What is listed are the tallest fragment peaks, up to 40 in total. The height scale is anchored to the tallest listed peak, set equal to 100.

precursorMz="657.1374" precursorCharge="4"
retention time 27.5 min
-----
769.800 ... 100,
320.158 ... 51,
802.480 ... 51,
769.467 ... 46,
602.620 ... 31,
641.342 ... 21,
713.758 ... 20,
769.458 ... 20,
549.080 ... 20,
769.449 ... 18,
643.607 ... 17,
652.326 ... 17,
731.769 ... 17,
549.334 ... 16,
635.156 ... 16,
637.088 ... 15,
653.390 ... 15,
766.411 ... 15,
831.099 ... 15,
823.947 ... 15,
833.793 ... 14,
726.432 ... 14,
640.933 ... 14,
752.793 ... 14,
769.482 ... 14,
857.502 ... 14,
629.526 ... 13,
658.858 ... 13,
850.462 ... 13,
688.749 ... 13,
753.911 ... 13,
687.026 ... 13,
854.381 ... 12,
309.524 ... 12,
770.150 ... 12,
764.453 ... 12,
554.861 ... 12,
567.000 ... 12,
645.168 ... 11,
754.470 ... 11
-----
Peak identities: {"y(17)+++": 688.749, "y(18)+++": 731.769, "y(19)+++": 769.458, "y(20)+++": 802.480, "b(3)": 320.158}
Candidates, best first:
#1 GYVLEGKELEFYLRKIKARKGK (tentative)

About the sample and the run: The sample was taken from Mus musculus. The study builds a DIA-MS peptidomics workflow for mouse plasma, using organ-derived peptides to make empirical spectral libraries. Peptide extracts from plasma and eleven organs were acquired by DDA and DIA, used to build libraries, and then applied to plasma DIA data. Experimental condition: material: liver; extract: endogenous peptide extract. Peptides analyzed as is, no protease digest. Instrument = timsTOF HT.